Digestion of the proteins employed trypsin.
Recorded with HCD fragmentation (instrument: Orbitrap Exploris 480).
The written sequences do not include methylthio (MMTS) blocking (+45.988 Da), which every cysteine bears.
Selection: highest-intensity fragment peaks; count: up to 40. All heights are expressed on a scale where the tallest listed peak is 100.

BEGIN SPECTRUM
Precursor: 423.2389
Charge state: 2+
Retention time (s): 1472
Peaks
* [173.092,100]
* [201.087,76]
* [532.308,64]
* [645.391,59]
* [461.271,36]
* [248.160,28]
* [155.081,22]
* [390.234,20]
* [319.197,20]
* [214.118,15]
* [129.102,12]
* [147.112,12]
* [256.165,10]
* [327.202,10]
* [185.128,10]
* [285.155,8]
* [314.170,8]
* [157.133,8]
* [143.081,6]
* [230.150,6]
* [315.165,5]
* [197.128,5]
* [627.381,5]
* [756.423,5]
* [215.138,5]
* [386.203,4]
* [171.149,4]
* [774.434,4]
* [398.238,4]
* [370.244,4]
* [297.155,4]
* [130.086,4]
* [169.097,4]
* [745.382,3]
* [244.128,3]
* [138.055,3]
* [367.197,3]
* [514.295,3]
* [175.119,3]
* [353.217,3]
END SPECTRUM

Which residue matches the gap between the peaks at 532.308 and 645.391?
The gap comes to 113.083. The residue that fits is leucine or isoleucine (L/I), residue mass 113.084.

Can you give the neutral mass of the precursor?
Taking the proton mass 1.00728 off the m/z and then multiplying by 2 gives 844.463 Da.

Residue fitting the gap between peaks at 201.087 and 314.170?
Delta = 113.083; match: leucine or isoleucine (L/I) (residue mass 113.084).

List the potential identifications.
{"AELAAAATK": "99%"}

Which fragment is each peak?
147.112 y(1), 248.160 y(2), 319.197 y(3), 390.234 y(4), 461.271 y(5), 532.308 y(6), 645.391 y(7), 774.434 y(8), 201.087 b(2), 314.170 b(3), 129.102 y(1)-H2O, 130.086 y(1)-NH3, 230.150 y(2)-H2O, 514.295 y(6)-H2O, 627.381 y(7)-H2O, 756.423 y(8)-H2O, 367.197 b(4)-H2O, 173.092 a(2), 143.081 internal-AA, 157.133 internal-LA-CO, 185.128 internal-LA, 214.118 internal-AAA, 244.128 internal-AAT, 256.165 internal-LAA, 285.155 internal-AAAA, 315.165 internal-AAAT, 327.202 internal-LAAA

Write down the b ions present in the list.
b2 and b3.

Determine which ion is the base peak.
The peak at m/z 173.092 is the ion a(2), which here means the first 2 residues (AE), charge 1+, minus CO.

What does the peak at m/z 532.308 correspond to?
The annotation at m/z 532.308 is y(6), which stands for the last 6 residues (AAAATK), charge 1+.

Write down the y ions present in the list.
y1, y2, y3, y4, y5, y6, y7 and y8.